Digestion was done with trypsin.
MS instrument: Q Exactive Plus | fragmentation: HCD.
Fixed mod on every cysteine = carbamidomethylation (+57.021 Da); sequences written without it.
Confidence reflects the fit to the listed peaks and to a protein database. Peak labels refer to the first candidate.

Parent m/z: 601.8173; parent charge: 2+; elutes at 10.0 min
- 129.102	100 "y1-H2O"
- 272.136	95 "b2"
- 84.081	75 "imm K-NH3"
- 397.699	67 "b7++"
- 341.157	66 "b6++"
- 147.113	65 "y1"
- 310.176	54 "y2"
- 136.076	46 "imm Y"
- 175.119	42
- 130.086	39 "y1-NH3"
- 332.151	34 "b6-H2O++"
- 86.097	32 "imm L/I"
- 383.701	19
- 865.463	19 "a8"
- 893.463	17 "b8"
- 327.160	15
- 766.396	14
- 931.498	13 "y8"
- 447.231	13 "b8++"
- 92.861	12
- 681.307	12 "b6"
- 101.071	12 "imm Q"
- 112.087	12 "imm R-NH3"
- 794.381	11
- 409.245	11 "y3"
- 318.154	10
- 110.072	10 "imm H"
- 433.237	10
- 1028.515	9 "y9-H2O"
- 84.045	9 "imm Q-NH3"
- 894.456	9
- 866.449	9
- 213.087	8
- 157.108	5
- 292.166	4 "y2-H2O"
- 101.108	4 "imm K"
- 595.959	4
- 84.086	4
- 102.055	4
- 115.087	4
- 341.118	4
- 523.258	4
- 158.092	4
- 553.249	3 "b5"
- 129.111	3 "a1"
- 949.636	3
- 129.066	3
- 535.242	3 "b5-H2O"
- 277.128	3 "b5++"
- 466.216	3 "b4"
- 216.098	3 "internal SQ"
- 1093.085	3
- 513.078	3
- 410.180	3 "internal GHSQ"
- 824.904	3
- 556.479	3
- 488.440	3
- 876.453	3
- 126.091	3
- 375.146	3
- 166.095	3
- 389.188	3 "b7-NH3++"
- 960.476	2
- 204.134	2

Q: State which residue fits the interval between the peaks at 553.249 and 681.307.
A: Peak-to-peak difference 128.058; matches glutamine (Q), residue mass 128.059.

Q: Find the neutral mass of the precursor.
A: 1201.620 Da; that is (m/z − 1.00728) times 2.

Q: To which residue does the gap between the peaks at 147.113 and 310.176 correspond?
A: The gap comes to 163.063. The residue that fits is tyrosine (Y), residue mass 163.063.

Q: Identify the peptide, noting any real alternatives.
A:
* RDGHSQLVYK 99%

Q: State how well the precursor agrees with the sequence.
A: The calculated m/z is 601.8175, so the error is -0.3 ppm.

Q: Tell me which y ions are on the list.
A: y1, y2, y3 and y8.